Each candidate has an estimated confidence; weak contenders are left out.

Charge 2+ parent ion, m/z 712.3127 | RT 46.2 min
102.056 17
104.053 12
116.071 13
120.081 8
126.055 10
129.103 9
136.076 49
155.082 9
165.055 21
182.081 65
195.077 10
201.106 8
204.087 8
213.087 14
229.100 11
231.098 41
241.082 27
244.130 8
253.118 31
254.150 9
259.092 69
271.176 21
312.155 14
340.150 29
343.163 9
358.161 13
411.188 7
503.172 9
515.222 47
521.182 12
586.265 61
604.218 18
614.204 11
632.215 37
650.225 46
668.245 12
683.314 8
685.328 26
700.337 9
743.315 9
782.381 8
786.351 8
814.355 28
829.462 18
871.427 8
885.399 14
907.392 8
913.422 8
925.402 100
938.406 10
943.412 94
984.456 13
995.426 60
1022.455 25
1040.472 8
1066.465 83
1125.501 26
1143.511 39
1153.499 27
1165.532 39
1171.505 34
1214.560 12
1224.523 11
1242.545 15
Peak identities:
182.08 → y1 +Y
253.12 → y2 +A
938.41 → y8
995.43 → y9 +G
1066.47 → y10 +A
1165.53 → y11 +V
259.09 → b2 +EE
358.16 → b3 +V
943.41 → b9
1040.47 → b10 +P
1171.51 → b11 +M
1242.55 → b12 +A
241.08 → b2-H2O
340.15 → b3-H2O
411.19 → b4-H2O
925.40 → b9-H2O
1022.46 → b10-H2O
1153.50 → b11-H2O
1224.52 → b12-H2O
102.06 → a1
231.10 → a2
1143.51 → a11
201.11 → internal PM-CO
213.09 → internal DP
229.10 → internal PM
104.05 → immonium M
136.08 → immonium Y
Ranked matches:
1) EEVAGGREDPMAY	secure, 99%
Modifications: none; Monoisotopic mass: 1422.6085 Da; Cleavages seen: 8 of 12; Neutral mass: 1422.611 Da; Stretches of unproven order: G6-D9

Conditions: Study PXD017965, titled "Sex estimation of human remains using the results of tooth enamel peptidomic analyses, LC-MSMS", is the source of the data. Sample source (organism): Homo sapiens. The spectra come from peptides that were not subjected to protease digestion. The instrument used was Q Exactive.